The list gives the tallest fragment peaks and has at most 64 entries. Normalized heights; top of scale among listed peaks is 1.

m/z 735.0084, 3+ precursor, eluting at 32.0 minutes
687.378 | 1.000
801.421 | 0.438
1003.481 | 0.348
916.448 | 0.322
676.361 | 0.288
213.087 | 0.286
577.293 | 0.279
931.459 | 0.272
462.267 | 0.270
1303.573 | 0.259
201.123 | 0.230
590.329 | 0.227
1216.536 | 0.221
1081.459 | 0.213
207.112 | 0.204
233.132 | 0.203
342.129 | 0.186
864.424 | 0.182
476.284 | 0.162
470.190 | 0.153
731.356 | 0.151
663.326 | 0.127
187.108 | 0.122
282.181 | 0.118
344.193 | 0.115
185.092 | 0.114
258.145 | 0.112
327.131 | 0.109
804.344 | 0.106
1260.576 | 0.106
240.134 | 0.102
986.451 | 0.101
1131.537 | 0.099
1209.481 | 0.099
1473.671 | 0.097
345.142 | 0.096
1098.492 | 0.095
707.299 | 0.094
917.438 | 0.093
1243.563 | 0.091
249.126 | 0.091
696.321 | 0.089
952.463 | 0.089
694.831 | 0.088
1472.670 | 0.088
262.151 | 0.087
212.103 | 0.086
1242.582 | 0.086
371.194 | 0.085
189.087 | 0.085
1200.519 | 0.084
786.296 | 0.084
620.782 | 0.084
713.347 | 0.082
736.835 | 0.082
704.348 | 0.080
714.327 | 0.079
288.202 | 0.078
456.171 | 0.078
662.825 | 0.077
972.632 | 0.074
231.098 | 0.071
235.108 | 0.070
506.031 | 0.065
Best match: VSLSTENPDEQSDNPNSTLR [firm]
Monoisotopic mass: 2202.0036 Da
Intensity explained: 56%
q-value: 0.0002
Residues the ladder does not order: V1-S2, L3-N7, P8-D9, S17-T18, L19-R20
Labelled peaks:
m/z 687.38: y6
m/z 801.42: y7
m/z 1003.48: y9
m/z 916.45: y8
m/z 213.09: internal PD
m/z 201.12: internal SL
m/z 590.33: y5
m/z 342.13: internal PDE
m/z 476.28: y4
m/z 470.19: internal PDEQ
m/z 731.36: b7
m/z 187.11: b2
m/z 282.18: b3-H2O
m/z 344.19: y6++
m/z 185.09: internal PD-CO
m/z 327.13: internal NPD
m/z 1260.58: y11
m/z 986.45: y9-NH3
m/z 1131.54: y10
m/z 1473.67: y13 13C
m/z 345.14: internal TEN
m/z 1243.56: y11-NH3
m/z 1472.67: y13
m/z 212.10: internal NP
m/z 1242.58: y11-H2O
m/z 189.09: internal ST
m/z 713.35: b7-H2O
m/z 736.84: y13++
m/z 714.33: b7-NH3
m/z 288.20: y2
m/z 456.17: internal ENPD
m/z 231.10: internal TE

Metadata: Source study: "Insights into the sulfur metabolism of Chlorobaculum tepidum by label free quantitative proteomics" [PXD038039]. Sample source (organism): Chlorobaculum tepidum TLS. Experimental condition: material: extracellular sulfur globules; time: 20 hours post incubation. The digesting enzyme was trypsin. The technique used to fragment the peptides was HCD.